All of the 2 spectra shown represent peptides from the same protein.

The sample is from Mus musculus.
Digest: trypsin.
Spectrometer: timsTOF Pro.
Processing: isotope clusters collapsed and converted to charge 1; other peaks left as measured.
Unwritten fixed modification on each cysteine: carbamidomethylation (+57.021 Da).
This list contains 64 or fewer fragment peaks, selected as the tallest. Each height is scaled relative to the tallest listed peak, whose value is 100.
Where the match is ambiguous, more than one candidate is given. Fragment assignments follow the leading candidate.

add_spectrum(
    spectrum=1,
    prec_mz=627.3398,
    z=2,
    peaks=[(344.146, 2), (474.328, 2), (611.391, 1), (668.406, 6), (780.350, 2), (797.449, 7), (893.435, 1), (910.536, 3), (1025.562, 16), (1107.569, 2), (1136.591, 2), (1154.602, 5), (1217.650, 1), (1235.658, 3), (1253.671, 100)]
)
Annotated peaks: 474.33 (y3 +IK[hydroxyisobutyryl]K) | 611.39 (y4 +H) | 668.41 (y5 +G) | 797.45 (y6 +E) | 910.54 (y7 +L) | 1025.56 (y8 +D) | 1154.60 (y9 +E) | 344.15 (b3 +VED) | 780.35 (b7) | 893.44 (b8 +I) | 1107.57 (b9 +K[hydroxyisobutyryl]) | 1136.59 (y9-H2O) | 1253.67 (parent)
Assignment: VEDLEGHIK[hydroxyisobutyryl]K
Confidence: 0.90
Other possibilities: none close

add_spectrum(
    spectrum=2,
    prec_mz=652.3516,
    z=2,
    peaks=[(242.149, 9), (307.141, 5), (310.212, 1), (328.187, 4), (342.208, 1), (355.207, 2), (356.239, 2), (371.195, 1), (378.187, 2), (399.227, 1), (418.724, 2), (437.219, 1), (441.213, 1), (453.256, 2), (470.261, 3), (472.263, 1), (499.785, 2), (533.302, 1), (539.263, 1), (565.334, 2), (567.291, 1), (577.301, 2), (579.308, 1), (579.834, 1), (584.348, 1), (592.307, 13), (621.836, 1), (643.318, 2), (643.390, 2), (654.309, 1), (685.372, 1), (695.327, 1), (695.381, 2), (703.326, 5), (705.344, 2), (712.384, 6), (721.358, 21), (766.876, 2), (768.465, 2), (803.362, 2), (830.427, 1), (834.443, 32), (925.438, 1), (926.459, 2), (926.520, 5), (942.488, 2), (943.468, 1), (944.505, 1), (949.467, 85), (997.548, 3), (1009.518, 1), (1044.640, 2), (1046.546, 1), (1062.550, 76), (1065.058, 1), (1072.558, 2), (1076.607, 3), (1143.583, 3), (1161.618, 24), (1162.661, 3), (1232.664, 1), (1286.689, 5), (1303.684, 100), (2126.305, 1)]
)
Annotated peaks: 307.14 (y2 +CK) | 378.19 (y3 +A) | 592.31 (y4 +K[hydroxyisobutyryl]) | 721.36 (y5 +E) | 834.44 (y6 +L) | 949.47 (y7 +D) | 1062.55 (y8 +L) | 1161.62 (y9 +V) | 1232.66 (y10 +A) | 242.15 (b3 +AAV) | 470.26 (b5 +LD) | 712.38 (b7 +LE) | 926.52 (b8 +K[hydroxyisobutyryl]) | 997.55 (b9 +A) | 579.31 (b10++ +C) | 565.33 (b6-H2O) | 1303.68 (parent) | 328.19 (int. VLD)
Assignment: AAVLDLEK[hydroxyisobutyryl]ACK
Confidence: 0.90
Other possibilities: none close

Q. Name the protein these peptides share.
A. Early endosome antigen 1 (Eea1, Q8BL66).

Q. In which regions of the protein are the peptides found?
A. VEDLEGHIKK (725-734), AAVLDLEKACK (885-895).

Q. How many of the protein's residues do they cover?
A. 21 of 1411 residues; coverage 1%.